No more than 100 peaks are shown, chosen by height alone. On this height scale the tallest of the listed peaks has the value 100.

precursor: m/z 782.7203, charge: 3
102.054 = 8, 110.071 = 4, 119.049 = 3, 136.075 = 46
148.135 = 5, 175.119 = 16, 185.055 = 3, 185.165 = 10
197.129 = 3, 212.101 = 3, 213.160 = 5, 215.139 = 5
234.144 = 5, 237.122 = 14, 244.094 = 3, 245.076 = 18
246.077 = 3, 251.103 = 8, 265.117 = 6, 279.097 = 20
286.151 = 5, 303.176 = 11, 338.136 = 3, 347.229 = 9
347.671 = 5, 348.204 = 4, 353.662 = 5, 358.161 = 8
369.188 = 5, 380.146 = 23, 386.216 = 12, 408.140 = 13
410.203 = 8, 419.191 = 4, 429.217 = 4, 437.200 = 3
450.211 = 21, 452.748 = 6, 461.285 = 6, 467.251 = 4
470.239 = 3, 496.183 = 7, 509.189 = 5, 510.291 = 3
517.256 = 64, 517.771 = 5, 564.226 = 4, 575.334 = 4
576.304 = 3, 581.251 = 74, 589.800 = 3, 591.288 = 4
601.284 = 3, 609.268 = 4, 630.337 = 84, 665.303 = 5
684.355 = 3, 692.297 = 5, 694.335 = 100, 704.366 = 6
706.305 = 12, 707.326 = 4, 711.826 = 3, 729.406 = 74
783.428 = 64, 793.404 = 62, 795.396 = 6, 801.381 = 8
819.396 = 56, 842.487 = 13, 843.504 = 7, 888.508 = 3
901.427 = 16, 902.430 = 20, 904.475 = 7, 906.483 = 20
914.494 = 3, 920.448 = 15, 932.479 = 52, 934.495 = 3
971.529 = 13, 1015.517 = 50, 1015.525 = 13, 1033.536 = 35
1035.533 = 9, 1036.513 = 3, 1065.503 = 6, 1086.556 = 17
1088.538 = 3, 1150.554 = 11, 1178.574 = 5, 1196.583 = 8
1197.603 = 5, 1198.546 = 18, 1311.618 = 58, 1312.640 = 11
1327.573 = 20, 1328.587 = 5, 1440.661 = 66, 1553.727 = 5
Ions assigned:
y1 +R	175.119
y2 +Q	303.176
y3 +M[+15.9949]	450.211
y4 +M	581.251
y5 +L	694.335
y5^2	347.671
y6 +V	793.404
y7 +L	906.483
y8 +E	1035.533
y9 +D	1150.554
b4	461.285
b5 +N	575.334
b6 +E	704.366
b7 +D	819.396
b7^2	410.203
b8 +I	932.479
b9 +T	1033.536
b10 +Y	1196.583
b11 +D	1311.618
b12 +E	1440.661
b13 +L	1553.727
y2-17	286.151
y3-64	386.216
y4-64	517.256
y4-17	564.226
y5-64	630.337
y6-64	729.406
y7-64	842.487
y8-64	971.529
y9-64	1086.556
b7-18	801.381
b9-18	1015.517
b10-18	1178.574
b10-18^2	589.800
b12-18^2	711.826
internal-LV-28	185.165
internal-IT-18	197.129
internal-LV	213.160
internal-IT	215.139
internal-TY-28	237.122
internal-NE	244.094
internal-ED	245.076
internal-YD-28	251.103
internal-TY	265.117
internal-YD	279.097
internal-PIH	348.204
internal-EDI	358.161
internal-TYD	380.146
internal-YDE	408.140
internal-TYDE	509.189
internal-PIHNE	591.288
imm E	102.054
imm H	110.071
imm Y	136.075
internal-ED iso1	246.077
Match: IPIHNEDITYDELVLMM[+15.9949]QR
Estimated confidence: high
Mods: oxidation on M17
Precursor error: -0.2 ppm
Explained intensity: 78%
Stretches of unproven order: I1-H4

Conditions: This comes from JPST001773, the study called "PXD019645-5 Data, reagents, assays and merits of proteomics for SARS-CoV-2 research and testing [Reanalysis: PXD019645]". Protease: trypsin. Source instrument: Orbitrap Fusion Lumos.